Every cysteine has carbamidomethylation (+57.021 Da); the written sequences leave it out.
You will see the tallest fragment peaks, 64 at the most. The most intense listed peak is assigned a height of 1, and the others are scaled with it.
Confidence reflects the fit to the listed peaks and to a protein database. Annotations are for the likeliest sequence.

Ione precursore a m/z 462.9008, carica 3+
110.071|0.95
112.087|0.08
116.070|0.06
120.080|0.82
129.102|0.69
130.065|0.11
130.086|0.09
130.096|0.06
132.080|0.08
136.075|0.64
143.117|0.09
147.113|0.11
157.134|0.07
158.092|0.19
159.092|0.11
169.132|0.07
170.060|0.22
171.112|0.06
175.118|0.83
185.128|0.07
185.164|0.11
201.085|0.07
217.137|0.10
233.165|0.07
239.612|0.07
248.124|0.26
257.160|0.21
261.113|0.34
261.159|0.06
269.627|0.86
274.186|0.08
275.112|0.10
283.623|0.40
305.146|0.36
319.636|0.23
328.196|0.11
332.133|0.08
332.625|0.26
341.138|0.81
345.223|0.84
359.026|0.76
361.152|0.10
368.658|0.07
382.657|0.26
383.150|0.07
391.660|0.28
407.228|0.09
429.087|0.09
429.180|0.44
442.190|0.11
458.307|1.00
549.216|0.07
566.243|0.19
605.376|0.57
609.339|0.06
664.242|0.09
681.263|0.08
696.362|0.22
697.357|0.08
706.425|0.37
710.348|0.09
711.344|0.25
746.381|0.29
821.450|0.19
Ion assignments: 175.118 = y1 +R; 274.186 = y2 +V; 345.223 = y3 +A; 458.307 = y4 +L; 605.376 = y5 +F; 706.425 = y6 +T; 821.450 = y7 +D; 429.180 = b3 +[+43.0058]-NRD; 566.243 = b4 +H; 283.623 = b4++; 681.263 = b5 +D; 341.138 = b5++; 391.660 = b6++ +T; 158.092 = y1-NH3; 257.160 = y2-NH3; 328.196 = y3-NH3; 549.216 = b4-NH3; 275.112 = b4-NH3++; 664.242 = b5-NH3; 332.133 = b5-H2O++; 332.625 = b5-NH3++; 382.657 = b6-H2O++; 383.150 = b6-NH3++; 143.117 = internal-AV-CO; 157.134 = internal-LA-CO; 171.112 = internal-AV; 185.128 = internal-LA; 233.165 = internal-FL-CO; 261.159 = internal-FL; 110.071 = imm(H); 112.087 = imm(R-NH3); 120.080 = imm(F)
Possible peptides: {"[+43.0058]-NRDHDTFLAVR": "99%"}
Molecular formula: C58H91N21O19; Monoisotopic mass: 1385.6800 Da; Matched intensity: 59%; Cleavages seen: 8 of 10; Protein match: Vesicular integral-membrane protein VIP36 (LMAN2, Q12907); Protein positions: 208-218; Protein's organism: Homo sapiens; Observed mass: 1385.681 Da; Order not shown by the fragments: N1-D3

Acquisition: Organism of origin: Homo sapiens. Sample conditions: material: urine; method: MStern blot, Q Exactive, 75 min gradient, DDA. The protein sample was treated with trypsin for digestion. Fragmentation was carried out by HCD.